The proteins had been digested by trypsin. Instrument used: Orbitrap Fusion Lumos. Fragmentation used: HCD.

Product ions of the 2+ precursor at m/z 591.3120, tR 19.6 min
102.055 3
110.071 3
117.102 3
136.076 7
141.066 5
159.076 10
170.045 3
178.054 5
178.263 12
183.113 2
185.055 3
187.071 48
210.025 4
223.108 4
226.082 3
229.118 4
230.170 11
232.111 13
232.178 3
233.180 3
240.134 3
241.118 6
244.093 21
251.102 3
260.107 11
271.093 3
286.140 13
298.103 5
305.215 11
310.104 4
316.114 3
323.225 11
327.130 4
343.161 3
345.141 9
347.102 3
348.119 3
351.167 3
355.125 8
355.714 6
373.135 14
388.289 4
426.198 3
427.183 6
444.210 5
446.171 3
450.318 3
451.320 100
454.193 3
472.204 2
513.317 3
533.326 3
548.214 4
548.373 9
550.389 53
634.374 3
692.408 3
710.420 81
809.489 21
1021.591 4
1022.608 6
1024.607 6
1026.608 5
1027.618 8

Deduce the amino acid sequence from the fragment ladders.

The 2+ precursor at m/z 591.3120 corresponds to a neutral mass of 1180.609 Da.

y series, read from the C-terminus, beginning at water plus a proton (19.018):
y1 451.320: +432.302 = K(+304.21)
y2 550.389: +99.069 = V
y3 710.420: +160.031 = C(+57.02)
y4 809.489: +99.069 = V
Delta (MH+ - last y): 372.13 = an unread stretch

Series: b; read from: N-terminus; start: a proton (1.007):
b(n) 187.071: +186.064 = possibly W, or A + D, or E + G (order not shown)
b(n) 244.093: +57.022 = G
b(n) 373.135: +129.042 = E
b(n) 472.204: +99.069 = V
Subtracting water and the last b ion from MH+: 691.40 = an unread stretch

That gives {186.064}GEVC[Carbamidomethyl]VK[TMTpro]; these steps do not settle the rest.

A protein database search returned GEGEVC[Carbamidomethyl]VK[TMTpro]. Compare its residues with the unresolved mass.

186.064: GE, 186.064 by calculation
Its calculated mass is 1180.608 Da, and the precursor gives 1180.609.

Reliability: almost certain, 99%
Peaks accounted for: 102.055 = immonium E, 159.076 = a2, 187.071 = b2, 226.082 = b3-H2O, 229.118 = int. EV, 232.111 = int. VC[Carbamidomethyl]-CO, 244.093 = b3, 260.107 = int. VC[Carbamidomethyl], 286.140 = int. GEV, 298.103 = int. EGE-H2O, 305.215 = intact tag, 316.114 = int. EGE, 345.141 = a4, 355.125 = b4-H2O, 373.135 = b4, 444.210 = a5, 446.171 = int. GEVC[Carbamidomethyl], 451.320 = y1, 454.193 = b5-H2O, 472.204 = b5, 550.389 = y2, 692.408 = y3-H2O, 710.420 = y3, 809.489 = y4